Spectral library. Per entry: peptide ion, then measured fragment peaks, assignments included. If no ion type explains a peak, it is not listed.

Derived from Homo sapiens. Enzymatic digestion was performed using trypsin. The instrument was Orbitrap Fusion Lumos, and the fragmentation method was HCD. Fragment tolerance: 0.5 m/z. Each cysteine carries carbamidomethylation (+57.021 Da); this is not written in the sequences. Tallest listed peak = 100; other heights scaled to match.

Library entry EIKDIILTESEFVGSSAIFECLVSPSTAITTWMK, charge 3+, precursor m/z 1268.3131
278.15:9 = y2
357.12:11 = b6(2+)
464.21:13 = y3
486.24:6 = b4
565.30:13 = y4
571.36:8 = a5
599.34:11 = b5
636.50:6 = b11(2+)
666.34:29 = y5
667.31:9 = y5 isotope
694.36:10 = b6-H2O
709.84:7 = b12(2+)
712.37:13 = b6
779.37:12 = y6
807.43:7 = b7-H2O
825.48:11 = b7
850.45:8 = y7
901.53:7 = b17-H2O(2+)
926.63:21 = b8
927.56:13 = b8 isotope
951.47:8 = y8
1037.62:7 = b9-H2O
1038.55:10 = y9
1055.57:6 = b9
1135.53:91 = y10
1136.55:39 = y10 isotope
1204.60:8 = y11-H2O
1222.64:100 = y11
1223.63:52 = y11 isotope
1253.56:7 = b11-H2O
1321.65:44 = y12
1322.69:24 = y12 isotope
1418.71:7 = b12
1434.74:12 = y13
1435.73:8 = y13 isotope
1517.75:11 = b13
1518.82:9 = b13 isotope
1594.69:11 = y14
1595.62:8 = y14 isotope
1723.73:7 = y15
1724.81:7 = y15 isotope
1870.78:10 = y16
1871.82:10 = y16 isotope
Confidence: near certain, 99%

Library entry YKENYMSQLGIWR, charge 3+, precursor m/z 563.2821
159.08:9 = imm(W)
175.09:16 = y1
292.12:5 = b2
344.10:12 = y2-NH3
361.18:19 = y2
362.10:5 = y2 isotope
474.26:12 = y3
518.25:5 = b4-NH3
531.35:100 = y4
532.27:27 = y4 isotope
535.35:9 = b4
644.40:49 = y5
645.39:18 = y5 isotope
670.29:5 = a5
681.34:7 = b5-NH3
698.35:15 = b5
699.29:7 = b5 isotope
755.37:8 = y6-NH3
757.41:7 = b12(2+)
772.36:14 = y6
773.37:7 = y6 isotope
829.30:10 = b6
830.24:6 = b6 isotope
859.44:29 = y7
860.41:14 = y7 isotope
898.34:4 = b7-H2O
916.31:5 = b7
1026.39:5 = b8-H2O
1044.41:12 = b8
1045.40:9 = b8 isotope
Confidence: near certain, 99%

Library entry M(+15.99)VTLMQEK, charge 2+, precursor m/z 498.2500
120.13:8 = a1
129.15:19 = y1-H2O
147.19:18 = y1
219.12:100 = a2
247.09:21 = b2
258.12:11 = y2-H2O
276.11:12 = y2
348.22:9 = b3
386.21:11 = y3-H2O
387.17:12 = y3-NH3
404.20:15 = y3
489.39:13 = precursor-H2O(2+)
535.24:31 = y4
536.21:8 = y4 isotope
564.26:9 = a5
648.29:25 = y5
649.25:8 = y5 isotope
749.35:78 = y6
750.39:30 = y6 isotope
848.39:8 = y7
Confidence: near certain, 99%

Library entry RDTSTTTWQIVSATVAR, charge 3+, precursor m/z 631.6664
159.10:77 = imm(W)
175.13:26 = y1
187.14:28 = b3(2+)
446.24:22 = y4
466.35:25 = b8-H2O(2+)
517.28:39 = y5
518.23:13 = y5 isotope
530.41:17 = b9-H2O(2+)
596.05:21 = b10(2+)
604.35:100 = y6
605.30:39 = y6 isotope
645.34:26 = b11(2+) or b6-NH3
662.33:26 = b6
686.33:13 = y7-NH3
703.42:100 = y7
704.42:42 = y7 isotope
735.36:13 = a7
745.33:32 = b7-H2O
763.33:78 = b7
764.36:32 = b7 isotope
816.47:67 = y8
817.47:34 = y8 isotope
944.46:45 = y9
945.54:19 = y9 isotope
949.42:31 = b8
950.43:18 = b8 isotope
1077.46:71 = b9
1078.49:52 = b9 isotope
1190.54:14 = b10
1191.57:13 = b10 isotope
Confidence: near certain, 99%